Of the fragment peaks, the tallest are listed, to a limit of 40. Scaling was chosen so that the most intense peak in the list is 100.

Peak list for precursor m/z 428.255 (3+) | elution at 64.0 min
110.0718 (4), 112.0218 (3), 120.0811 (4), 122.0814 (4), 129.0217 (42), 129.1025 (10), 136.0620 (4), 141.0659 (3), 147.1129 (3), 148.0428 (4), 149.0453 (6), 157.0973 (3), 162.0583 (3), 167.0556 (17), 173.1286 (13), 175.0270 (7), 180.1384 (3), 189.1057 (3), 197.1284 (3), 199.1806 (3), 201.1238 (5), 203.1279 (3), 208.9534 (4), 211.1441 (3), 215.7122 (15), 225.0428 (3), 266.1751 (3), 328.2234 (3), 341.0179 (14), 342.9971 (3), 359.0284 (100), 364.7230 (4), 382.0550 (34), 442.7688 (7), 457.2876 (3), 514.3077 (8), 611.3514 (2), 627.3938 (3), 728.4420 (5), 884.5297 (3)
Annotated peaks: 364.7230: y7²⁺, 442.7688: y9²⁺, 457.2876: y4, 514.3077: y5, 627.3938: y6, 728.4420: y7, 884.5297: y9
Best hit: ADLVGVTLGPKGR, very likely, 85%
Molecular formula: C56H99N17O17 | Calculated monoisotopic mass: 1281.7405 Da | Bonds covered: 5 of 12 | Precursor neutral mass: 1281.743 Da | Specificity: one end was not made by the enzyme

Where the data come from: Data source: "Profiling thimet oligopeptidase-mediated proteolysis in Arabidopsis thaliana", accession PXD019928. In terms of species, the sample is from Arabidopsis thaliana. The sample: strain: Col-0; material: leaf (rosette); genotype: wild type; time: 6 weeks; extract: TCA/acetone extract, SCX peptide enrichment. Digested with trypsin. Which instrument? Q Exactive HF-X.